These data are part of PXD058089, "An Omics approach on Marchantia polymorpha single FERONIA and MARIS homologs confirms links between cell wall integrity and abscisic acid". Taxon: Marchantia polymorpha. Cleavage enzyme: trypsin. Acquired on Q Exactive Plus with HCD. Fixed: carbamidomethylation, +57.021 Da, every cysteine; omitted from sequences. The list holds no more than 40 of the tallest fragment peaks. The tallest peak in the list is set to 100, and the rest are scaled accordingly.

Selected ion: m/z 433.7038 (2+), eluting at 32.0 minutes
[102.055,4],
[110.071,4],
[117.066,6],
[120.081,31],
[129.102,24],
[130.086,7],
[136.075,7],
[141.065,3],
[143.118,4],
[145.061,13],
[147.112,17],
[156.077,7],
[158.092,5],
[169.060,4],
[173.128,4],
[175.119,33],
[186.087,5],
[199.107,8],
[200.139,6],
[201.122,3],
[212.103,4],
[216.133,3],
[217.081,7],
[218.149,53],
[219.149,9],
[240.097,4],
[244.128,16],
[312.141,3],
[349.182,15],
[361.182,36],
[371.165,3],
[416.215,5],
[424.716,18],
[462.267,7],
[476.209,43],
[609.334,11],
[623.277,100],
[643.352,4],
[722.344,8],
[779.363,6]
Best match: SGVFDADR [0.99]
Formula: C36H55N11O14; Monoisotopic mass: 865.3930 Da; Error: +0.1 ppm; Share of listed intensity explained: 55%; Backbone bonds with an ion: 6 of 7; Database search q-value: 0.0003; Protein: Protein kinase domain-containing protein (AXG93_4905s1280, A0A176VHJ8); Position in protein: 573-580; Protein's organism: Marchantia polymorpha; Measured neutral mass: 865.393 Da; Order not fixed by the main ion series: A6-D7
Fragment assignments:
117.066: a2
120.081: Imm-F
145.061: b2
158.092: y1-NH3
175.119: y1
216.133: a3
244.128: b3
312.141: y5^2+
361.182: y3
476.209: y4
623.277: y5
722.344: y6
779.363: y7